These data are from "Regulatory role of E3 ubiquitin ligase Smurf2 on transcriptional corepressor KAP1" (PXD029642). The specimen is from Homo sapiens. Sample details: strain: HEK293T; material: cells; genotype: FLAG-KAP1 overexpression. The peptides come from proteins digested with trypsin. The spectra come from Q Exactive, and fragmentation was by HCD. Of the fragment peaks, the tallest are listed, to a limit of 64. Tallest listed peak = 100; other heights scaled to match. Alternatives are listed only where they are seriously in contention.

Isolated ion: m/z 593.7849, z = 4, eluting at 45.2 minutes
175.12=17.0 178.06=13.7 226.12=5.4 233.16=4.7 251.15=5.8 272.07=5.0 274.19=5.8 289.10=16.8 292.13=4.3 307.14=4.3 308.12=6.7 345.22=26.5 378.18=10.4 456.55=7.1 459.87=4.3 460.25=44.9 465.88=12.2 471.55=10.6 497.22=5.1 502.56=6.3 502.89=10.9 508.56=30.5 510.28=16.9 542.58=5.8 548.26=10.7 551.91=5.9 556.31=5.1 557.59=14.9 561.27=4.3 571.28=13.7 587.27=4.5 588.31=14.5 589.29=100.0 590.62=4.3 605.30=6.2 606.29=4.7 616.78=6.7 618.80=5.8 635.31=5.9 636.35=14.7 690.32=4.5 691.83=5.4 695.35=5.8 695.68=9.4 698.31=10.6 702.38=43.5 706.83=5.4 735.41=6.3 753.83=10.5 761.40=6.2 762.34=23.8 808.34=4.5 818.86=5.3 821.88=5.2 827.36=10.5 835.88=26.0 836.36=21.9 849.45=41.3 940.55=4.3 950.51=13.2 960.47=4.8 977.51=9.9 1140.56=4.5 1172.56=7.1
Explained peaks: 175.12 -> y1 | 274.19 -> y2 | 345.22 -> y3 | 460.25 -> y4 | 589.29 -> y5 | 702.38 -> y6 | 849.45 -> y7 | 977.51 -> y8 | 1140.56 -> y9 | 695.35 -> y17+++ | 289.10 -> b2 | 587.27 -> b5 | 616.78 -> b10++ | 698.31 -> b11++ | 465.88 -> b11+++ | 762.34 -> b12++ | 508.56 -> b12+++ | 835.88 -> b13++ | 557.59 -> b13+++ | 571.28 -> y5-H2O | 960.47 -> y8-NH3 | 272.07 -> b2-NH3 | 753.83 -> b12-NH3++ | 827.36 -> b13-NH3++ | 292.13 -> int QY | 695.68 -> y17+++ isotope
Candidate: C[Carbamidomethyl]QLNAHKDHQYQFLEDAVR
Reliability: 99%
Modified residues: carbamidomethylation on C1
Formula: C102H154N32O32S
Calculated monoisotopic mass: 2371.1128 Da
Precursor error: -1.0 ppm
Intensity explained: 64%
Bond coverage: 11 of 18
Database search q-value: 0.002
From protein: Transcription intermediary factor 1-beta (TRIM28, Q13263)
Location: 232-250
Observed mass: 2371.110 Da
Stretches of unproven order: C1-Q2, L3-A5, H6-Q10